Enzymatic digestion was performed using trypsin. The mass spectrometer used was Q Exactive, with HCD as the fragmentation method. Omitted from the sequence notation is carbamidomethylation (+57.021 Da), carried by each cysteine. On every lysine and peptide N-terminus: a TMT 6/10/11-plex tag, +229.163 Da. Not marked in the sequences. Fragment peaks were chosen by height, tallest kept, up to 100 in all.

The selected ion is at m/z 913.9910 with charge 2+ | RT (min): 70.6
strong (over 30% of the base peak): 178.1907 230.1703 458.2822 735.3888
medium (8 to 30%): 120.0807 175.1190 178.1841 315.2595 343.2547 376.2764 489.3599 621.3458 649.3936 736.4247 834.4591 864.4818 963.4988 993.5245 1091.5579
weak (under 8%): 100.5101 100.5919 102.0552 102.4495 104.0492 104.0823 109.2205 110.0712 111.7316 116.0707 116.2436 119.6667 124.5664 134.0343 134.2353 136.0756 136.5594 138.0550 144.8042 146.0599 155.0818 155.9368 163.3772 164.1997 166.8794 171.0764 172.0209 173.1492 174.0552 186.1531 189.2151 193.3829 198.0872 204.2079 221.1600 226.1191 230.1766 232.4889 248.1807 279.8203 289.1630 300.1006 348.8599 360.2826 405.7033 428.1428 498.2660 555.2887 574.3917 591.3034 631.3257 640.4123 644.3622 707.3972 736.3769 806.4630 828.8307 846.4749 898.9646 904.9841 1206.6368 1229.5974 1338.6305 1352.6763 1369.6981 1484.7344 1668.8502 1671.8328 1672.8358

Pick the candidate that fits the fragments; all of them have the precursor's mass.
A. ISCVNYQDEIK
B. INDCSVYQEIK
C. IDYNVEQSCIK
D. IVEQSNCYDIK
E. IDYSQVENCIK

The answer is C. Matched b and y ion counts: 5 for A, 5 for B, 17 for C, 5 for D and 10 for E.

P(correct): 0.99
Fragment assignments:
  376.28 y1
  489.36 y2
  649.39 y3
  736.42 y4
  864.48 y5
  993.52 y6
  1206.64 y8
  1369.70 y9
  1484.73 y10
  343.25 b1
  458.28 b2
  621.35 b3
  735.39 b4
  834.46 b5
  963.50 b6
  1091.56 b7
  1338.63 b9
  846.47 y5-H2O
  1352.68 y9-NH3
  315.26 a1
  707.40 a4
  806.46 a5
  904.98 p-H2O(2+)
  102.06 immonium E
  136.08 immonium Y
  230.17 whole tag